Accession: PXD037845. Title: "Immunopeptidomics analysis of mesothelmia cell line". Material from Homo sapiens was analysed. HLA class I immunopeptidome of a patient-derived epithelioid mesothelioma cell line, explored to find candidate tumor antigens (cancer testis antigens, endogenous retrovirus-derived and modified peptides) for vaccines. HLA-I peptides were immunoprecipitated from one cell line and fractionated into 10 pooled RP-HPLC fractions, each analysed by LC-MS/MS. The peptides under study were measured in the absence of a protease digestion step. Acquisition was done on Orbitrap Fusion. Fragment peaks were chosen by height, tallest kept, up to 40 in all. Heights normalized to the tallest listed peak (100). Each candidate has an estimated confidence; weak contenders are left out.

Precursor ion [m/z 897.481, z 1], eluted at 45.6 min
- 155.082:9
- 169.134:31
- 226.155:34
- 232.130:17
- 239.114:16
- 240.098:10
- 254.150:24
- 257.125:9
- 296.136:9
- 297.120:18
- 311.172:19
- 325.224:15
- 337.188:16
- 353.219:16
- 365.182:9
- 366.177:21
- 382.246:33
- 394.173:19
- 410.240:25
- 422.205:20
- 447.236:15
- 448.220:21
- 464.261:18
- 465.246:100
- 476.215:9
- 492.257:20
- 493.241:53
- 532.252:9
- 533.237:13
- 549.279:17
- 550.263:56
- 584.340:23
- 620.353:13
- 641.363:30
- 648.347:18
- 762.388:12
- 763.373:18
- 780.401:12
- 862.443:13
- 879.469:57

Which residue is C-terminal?
Valine, symbol V.

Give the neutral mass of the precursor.
Neutral mass: 896.474 Da; formula: (m/z − 1.00728) × 1.

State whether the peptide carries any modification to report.
No reportable modification.

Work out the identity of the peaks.
232.130 y2+
584.340 y6+
641.363 y7+
257.125 b2+
780.401 b8+
394.173 b4-NH3+
492.257 b5-H2O+
493.241 b5-NH3+
549.279 b6-H2O+
550.263 b6-NH3+
648.347 b7-H2O+
762.388 b8-H2O+
763.373 b8-NH3+
879.469 parent-H2O+
155.082 int. GP
254.150 int. GPV
311.172 int. GPVG
353.219 int. PVGV

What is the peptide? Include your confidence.
QQGPVGVNV
Est. probability: 0.99